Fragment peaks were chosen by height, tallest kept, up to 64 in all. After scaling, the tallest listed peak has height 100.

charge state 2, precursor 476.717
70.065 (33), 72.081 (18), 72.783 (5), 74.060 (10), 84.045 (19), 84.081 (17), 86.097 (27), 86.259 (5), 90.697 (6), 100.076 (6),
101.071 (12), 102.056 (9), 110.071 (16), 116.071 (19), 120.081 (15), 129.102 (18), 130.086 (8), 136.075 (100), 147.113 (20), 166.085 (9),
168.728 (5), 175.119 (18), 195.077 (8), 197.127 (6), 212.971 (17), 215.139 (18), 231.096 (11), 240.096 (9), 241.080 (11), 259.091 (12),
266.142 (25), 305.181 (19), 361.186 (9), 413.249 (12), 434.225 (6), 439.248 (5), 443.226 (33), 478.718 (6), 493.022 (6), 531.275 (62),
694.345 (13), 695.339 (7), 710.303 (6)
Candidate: EEYPESAK
Probability: 0.99
Modified residues: none; Elemental formula: C41H61N9O17; Calculated mass: 951.4185 Da; Backbone bonds with an ion: 5 of 7; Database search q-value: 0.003; Source protein: N(G),N(G)-dimethylarginine dimethylaminohydrolase 1 (DDAH1, P56965); Location: 240-247; Stretches of unproven order: S6-A7
Annotated peaks: immonium Y = 136.075; y_5 = 531.275; immonium P = 70.065; y_5^2+ = 266.142; y_1 = 147.113; immonium E-H2O = 84.045; y_3 = 305.181; y_1-H2O = 129.102; immonium K-NH3 = 84.081; y_6 = 694.345; b_2 = 259.091; a_2 = 231.096; b_2-H2O = 241.080; a_1 = 102.056; y_1-NH3 = 130.086; y_4 = 434.225

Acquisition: Biological source: Bos taurus. Experimental condition: strain: German Holstein; material: kidney cortex and medulla; medium: total mixed ration, 15% crude protein. For digestion, trypsin was used. Instrument used: Q Exactive HF.